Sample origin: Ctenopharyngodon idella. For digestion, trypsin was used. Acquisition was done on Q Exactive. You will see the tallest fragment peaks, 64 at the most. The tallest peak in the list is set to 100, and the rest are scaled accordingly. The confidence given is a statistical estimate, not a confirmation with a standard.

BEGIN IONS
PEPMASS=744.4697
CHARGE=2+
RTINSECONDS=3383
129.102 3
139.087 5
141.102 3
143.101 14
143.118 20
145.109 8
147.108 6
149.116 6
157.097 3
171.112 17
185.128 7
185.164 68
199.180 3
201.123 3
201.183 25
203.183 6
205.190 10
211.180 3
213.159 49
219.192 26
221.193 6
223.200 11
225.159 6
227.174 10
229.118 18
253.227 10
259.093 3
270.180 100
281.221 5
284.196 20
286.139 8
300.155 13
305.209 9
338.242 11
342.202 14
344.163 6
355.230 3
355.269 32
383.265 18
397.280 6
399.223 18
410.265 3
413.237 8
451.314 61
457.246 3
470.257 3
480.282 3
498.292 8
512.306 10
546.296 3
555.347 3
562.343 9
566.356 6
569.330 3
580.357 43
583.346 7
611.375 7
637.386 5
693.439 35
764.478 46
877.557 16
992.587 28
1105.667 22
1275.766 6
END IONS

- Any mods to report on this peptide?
  Yes. Modification(s): an iTRAQ 8-plex tag on K11.

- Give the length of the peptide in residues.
  Residue count: 11.

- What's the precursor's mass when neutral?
  (m/z − 1.00728) × 2 = 1486.925 Da.

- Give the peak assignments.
  129.102,internal VG-CO
143.118,internal GL-CO
157.097,internal VG
171.112,internal GL
185.128,internal LA
185.164,a2
199.180,internal LL-CO
201.123,internal LD-CO
213.159,b2
227.174,internal LL
229.118,internal LD
270.180,b3
284.196,internal GLL
300.155,internal DLA
305.209,tag ion
342.202,internal LLD
355.269,a4
383.265,b4
399.223,internal GLLD
413.237,internal LDLA
451.314,y1
562.343,y2-H2O
580.357,y2
611.375,b6
693.439,y3
764.478,y4
877.557,y5
992.587,y6
1105.667,y7
1275.766,y9

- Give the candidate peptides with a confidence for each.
  LVGLLDLALEK(+304.21) (99%)